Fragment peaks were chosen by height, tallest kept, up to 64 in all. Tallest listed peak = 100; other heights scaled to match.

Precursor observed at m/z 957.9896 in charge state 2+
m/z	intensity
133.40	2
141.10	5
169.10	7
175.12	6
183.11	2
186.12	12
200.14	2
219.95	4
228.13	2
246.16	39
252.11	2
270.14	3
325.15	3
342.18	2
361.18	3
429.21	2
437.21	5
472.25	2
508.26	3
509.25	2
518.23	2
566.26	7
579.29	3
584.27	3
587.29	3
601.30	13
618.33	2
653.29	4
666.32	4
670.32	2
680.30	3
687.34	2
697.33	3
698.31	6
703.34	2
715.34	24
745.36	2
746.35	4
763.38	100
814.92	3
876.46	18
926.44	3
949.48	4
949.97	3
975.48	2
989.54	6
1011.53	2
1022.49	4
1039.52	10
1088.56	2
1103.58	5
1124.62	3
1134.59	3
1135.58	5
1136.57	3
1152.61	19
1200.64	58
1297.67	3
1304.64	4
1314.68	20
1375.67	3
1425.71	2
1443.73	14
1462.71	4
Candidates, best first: {"GAGTK(cam)ENPNLIPSAFDAR": "85%"}
Mods: carbamidomethylation on K5
Calculated mass: 1913.9595 Da
Error: +2.7 ppm
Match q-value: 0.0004
Source protein: RH49324p (COX5B, Q86NN8)
Position in protein: 97-114
Organism: Drosophila melanogaster
Order not shown by the fragments: G1-T4
What each peak is: 175.12 = y1 | 246.16 = y2 | 361.18 = y3 | 508.26 = y4 | 579.29 = y5 | 666.32 = y6 | 763.38 = y7 | 876.46 = y8 | 989.54 = y9 | 1103.58 = y10 | 1200.64 = y11 | 1314.68 = y12 | 1443.73 = y13 | 814.92 = y14^2+ | 472.25 = b5 | 601.30 = b6 | 715.34 = b7 | 926.44 = b9 | 1039.52 = b10 | 1152.61 = b11 | 745.36 = y7-H2O | 746.35 = y7-NH3 | 1425.71 = y13-H2O | 584.27 = b6-NH3 | 697.33 = b7-H2O | 698.31 = b7-NH3 | 1022.49 = b10-NH3 | 1134.59 = b11-H2O | 1135.58 = b11-NH3 | 687.34 = a7 | 949.48 = prec-NH3^2+ | 200.14 = int. NL-CO | 228.13 = int. NL | 429.21 = int. K(cam)EN | 518.23 = int. PSAFD

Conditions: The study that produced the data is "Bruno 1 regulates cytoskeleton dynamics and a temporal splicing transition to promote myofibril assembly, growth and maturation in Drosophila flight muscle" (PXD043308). Derived from Drosophila melanogaster. Recorded for this sample: material: flight muscle. Peptides were generated by digestion with trypsin. Acquired on Q Exactive HF with HCD.